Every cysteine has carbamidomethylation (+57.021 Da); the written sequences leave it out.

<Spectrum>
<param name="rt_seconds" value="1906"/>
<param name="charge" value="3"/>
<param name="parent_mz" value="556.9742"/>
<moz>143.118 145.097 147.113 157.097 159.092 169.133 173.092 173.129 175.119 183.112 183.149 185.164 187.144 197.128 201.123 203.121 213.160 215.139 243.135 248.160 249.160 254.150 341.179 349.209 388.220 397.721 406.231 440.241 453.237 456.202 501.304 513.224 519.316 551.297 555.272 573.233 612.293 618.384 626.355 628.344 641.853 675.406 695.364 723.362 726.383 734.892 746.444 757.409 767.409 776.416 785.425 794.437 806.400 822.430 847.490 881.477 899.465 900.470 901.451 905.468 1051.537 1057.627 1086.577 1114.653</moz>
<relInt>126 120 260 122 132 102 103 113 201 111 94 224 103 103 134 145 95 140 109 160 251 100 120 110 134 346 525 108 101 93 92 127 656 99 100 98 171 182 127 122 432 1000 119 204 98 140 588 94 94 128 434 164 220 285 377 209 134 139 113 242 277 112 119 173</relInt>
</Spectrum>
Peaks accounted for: 145.097 -> int(TA-CO), 147.113 -> y1+, 157.097 -> b2+, 173.092 -> int(TA), 185.164 -> int(VI-CO), 187.144 -> int(LT-CO), 197.128 -> int(LT-H2O), 213.160 -> int(VI), 215.139 -> int(LT), 248.160 -> y2+, 349.209 -> y3+, 388.220 -> y4-H2O+, 406.231 -> y4+, 453.237 -> b9-H2O++, 456.202 -> int(GFNH), 501.304 -> y5-H2O+, 519.316 -> y5+, 551.297 -> p-NH3+++, 555.272 -> b5+, 612.293 -> b6+, 618.384 -> y6+, 626.355 -> y13++, 675.406 -> y7+, 746.444 -> y8+, 776.416 -> y16-H2O++, 785.425 -> y16++, 794.437 -> a8+, 822.430 -> b8+, 847.490 -> y9+, 905.468 -> b9-H2O+, 1051.537 -> b11+, 1057.627 -> y11+, 1114.653 -> y12+
Sequences that fit: {"VGFNHGPLTAGVIGTTK": "99%"}
PTMs: none; Elemental formula: C75H121N21O22; Calculated monoisotopic mass: 1667.8995 Da; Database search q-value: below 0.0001; From protein: Adenylate cyclase type 9 (ADCY9, O60503); Neutral mass: 1667.901 Da; Residues the ladder does not order: F3-N4, P7-L8

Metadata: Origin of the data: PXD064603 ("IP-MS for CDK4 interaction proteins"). Sampled organism(s): Homo sapiens. Sample details: strain: HEK-293T; material: cells; genotype: Flag empty vector; treatment: anti-Flag immunoprecipitation; time: 48 h after transfection; extract: Flag M2-agarose pull-down, SDS-PAGE. Protein cleavage by trypsin. Run on Orbitrap Fusion Lumos, fragmented with HCD.